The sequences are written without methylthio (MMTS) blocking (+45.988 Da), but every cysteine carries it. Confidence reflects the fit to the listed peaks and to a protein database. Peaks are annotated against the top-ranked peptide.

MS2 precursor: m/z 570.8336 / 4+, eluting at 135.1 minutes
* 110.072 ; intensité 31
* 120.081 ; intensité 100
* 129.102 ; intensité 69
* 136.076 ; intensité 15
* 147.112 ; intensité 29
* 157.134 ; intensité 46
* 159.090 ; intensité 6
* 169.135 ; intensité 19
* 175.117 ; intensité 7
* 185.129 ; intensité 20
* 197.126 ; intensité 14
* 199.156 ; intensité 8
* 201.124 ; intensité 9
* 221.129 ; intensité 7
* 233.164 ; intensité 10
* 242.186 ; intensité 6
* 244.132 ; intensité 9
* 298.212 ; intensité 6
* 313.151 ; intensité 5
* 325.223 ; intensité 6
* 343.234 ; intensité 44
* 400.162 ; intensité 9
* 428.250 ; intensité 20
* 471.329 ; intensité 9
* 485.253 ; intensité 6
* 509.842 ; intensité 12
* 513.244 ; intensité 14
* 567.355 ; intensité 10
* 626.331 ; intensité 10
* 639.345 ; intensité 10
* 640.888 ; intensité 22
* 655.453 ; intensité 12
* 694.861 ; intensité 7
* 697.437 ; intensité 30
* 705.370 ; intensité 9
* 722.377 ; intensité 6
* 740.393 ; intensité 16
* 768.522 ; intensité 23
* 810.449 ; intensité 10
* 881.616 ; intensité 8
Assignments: 147.112 y1 +K | 343.234 y3 +PV | 471.329 y4 +K | 655.453 y6 +AL | 881.616 y8 +LL | 509.842 y9^2 +H | 567.355 y10^2 +D | 640.888 y11^2 +F | 697.437 y12^2 +L | 185.129 b2 +AL | 428.250 b4 +KD | 639.345 b6 +PN | 740.393 b7 +T | 129.102 y1-18 | 325.223 y3-18 | 722.377 b7-18 | 157.134 a2 | 242.186 internal-LK | 298.212 internal-LLA | 313.151 internal-PNT | 400.162 internal-FDH | 513.244 internal-LFDH | 110.072 Imm-H | 120.081 Imm-F
Candidate peptides:
1. ALKDPNTFLFDHLLALKPVK | near certain, 99%
Share of listed intensity explained: 76%
Cleavages seen: 13 of 19
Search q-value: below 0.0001
Taxon: Gallus gallus
Precursor neutral mass: 2279.305 Da

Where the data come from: Sampled organism(s): Gallus gallus. Conditions of this sample: strain: specific-pathogen-free White Leghorn; material: spleen; time: 4 days post-infection. Proteins were digested with trypsin. The instrument was Q Exactive.